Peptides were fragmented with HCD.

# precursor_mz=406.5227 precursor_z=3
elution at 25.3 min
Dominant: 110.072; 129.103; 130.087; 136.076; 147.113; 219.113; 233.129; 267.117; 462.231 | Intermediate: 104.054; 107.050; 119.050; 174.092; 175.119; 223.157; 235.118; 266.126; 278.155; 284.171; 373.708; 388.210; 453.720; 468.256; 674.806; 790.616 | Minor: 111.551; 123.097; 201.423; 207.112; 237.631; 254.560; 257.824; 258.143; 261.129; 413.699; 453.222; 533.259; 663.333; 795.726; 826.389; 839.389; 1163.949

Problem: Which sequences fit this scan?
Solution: YMPYNHQHK
Match confidence: high

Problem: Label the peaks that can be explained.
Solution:
147.113  y1
284.171  y2
663.333  y5
826.389  y6
413.699  y6^2
462.231  y7^2
129.103  y1-H2O
130.087  y1-NH3
453.720  y7-NH3^2
267.117  a2
266.126  HQ internal
104.054  imm(M)
110.072  imm(H)
136.076  imm(Y)

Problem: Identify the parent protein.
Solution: Acyl-CoA (8-3)-desaturase (FADS1, O60427), residues 256 to 264.

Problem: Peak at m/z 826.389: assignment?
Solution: m/z 826.389 represents y6, namely the last 6 residues (YNHQHK), charge 1+.

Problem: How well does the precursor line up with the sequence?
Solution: The calculated m/z equals 406.5222; accordingly, the error equals +1.2 ppm.